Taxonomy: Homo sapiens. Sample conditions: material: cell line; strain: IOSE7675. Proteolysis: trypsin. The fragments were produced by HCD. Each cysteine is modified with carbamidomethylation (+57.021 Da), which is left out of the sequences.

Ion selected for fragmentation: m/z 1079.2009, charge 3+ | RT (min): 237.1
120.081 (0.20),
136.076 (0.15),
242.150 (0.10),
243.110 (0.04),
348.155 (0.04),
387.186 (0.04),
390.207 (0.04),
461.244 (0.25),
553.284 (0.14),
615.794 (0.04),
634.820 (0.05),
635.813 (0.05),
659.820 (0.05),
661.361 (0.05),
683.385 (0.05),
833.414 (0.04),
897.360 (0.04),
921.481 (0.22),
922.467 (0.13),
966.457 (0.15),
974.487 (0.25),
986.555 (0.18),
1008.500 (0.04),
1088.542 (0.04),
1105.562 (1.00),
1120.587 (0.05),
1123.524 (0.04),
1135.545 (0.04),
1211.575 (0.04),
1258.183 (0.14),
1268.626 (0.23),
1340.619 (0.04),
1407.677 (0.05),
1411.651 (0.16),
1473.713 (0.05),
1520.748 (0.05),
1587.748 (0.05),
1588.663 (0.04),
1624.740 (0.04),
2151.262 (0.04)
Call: LAGMTLTYDPTTAAIQN(deam)GFYPSPYSIATNR (75%); else LAGMTLTYDPTTAAIQNGFYPSPYSIATNR selected as M+1 (15%)
Organism: Homo sapiens
Measured neutral mass: 3234.581 Da
Peaks accounted for for the leading candidate:
120.081 F immonium
136.076 Y immonium
242.150 b3
348.155 int. YPS
390.207 y3
461.244 y4
553.284 y10^2+
634.820 y11^2+
661.361 y6
833.414 b8-H2O
921.481 y8
966.457 b9
1008.500 y9
1088.542 y10-NH3
1105.562 y10
1135.545 y21^2+
1268.626 y11
1407.677 b14
1520.748 b15
1587.748 y14